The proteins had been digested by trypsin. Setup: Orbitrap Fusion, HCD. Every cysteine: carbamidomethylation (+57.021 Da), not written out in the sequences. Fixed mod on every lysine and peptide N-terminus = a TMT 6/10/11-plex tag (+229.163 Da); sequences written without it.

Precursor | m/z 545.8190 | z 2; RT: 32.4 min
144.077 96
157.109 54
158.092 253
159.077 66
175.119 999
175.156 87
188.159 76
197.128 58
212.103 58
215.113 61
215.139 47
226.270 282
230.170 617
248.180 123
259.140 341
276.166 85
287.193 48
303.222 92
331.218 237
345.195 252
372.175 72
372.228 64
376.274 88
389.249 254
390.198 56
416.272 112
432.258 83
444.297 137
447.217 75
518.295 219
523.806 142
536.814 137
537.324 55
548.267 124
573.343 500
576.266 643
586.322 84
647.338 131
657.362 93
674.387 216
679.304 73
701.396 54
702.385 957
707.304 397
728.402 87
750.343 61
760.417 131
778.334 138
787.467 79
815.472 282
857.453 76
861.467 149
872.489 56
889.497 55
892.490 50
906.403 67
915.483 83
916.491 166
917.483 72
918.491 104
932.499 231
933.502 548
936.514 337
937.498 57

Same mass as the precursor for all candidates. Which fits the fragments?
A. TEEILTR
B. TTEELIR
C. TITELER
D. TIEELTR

The answer is D.

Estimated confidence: firm
Fragment assignments: 175.119 [y_1]; 702.385 [b_4]; 230.170 [intact tag]; 573.343 [b_3]; 259.140 [y_2-17]; 815.472 [b_5]; 389.249 [y_3]; 158.092 [y_1-17]; 331.218 [b_1]; 518.295 [y_4]; 674.387 [a_4]; 444.297 [b_2]; 536.814 [precursor-18^2+]; 760.417 [y_6]; 647.338 [y_5]; 303.222 [a_1]; 276.166 [y_2]; 372.175 [int. IEE]; 372.228 [y_3-17]; 197.128 [int. LT-18]; 157.109 [y_1-18]; 215.139 [int. LT]